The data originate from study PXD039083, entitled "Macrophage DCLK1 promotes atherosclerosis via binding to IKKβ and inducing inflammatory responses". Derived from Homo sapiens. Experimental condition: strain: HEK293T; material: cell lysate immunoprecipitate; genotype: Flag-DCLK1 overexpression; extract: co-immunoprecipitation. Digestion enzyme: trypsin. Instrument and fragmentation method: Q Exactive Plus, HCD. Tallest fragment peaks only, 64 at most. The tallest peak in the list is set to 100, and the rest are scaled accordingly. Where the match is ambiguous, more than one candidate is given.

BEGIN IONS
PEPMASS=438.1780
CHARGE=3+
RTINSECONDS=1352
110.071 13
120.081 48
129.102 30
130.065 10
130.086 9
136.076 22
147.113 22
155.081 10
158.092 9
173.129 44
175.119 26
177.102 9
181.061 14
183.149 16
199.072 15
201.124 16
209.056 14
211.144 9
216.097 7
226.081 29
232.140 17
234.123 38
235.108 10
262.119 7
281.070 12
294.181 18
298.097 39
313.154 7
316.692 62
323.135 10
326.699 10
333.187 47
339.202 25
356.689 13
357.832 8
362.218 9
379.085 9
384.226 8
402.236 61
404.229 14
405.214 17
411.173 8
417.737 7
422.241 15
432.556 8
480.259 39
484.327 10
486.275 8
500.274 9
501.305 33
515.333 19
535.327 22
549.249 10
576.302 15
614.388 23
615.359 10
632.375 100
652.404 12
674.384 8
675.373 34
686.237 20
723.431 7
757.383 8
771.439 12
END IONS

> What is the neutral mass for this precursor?
1311.512 Da. Working: subtract the proton mass 1.00728 from the m/z, then multiply by 3.

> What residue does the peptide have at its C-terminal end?
Arginine (R).

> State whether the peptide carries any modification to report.
Yes. Modification entry: carbamidomethylation on C1 and oxidation on M6.

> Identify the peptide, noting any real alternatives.
C(cam)HWSDM(ox)FTGR - secure

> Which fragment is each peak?
110.071,imm. H
120.081,imm. F
158.092,y1-NH3
175.119,y1
232.140,y2
298.097,b2
333.187,y3
480.259,y4
686.237,b5

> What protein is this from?
Ran GTPase-activating protein 1 (RANGAP1, P46060), residues 82 to 91.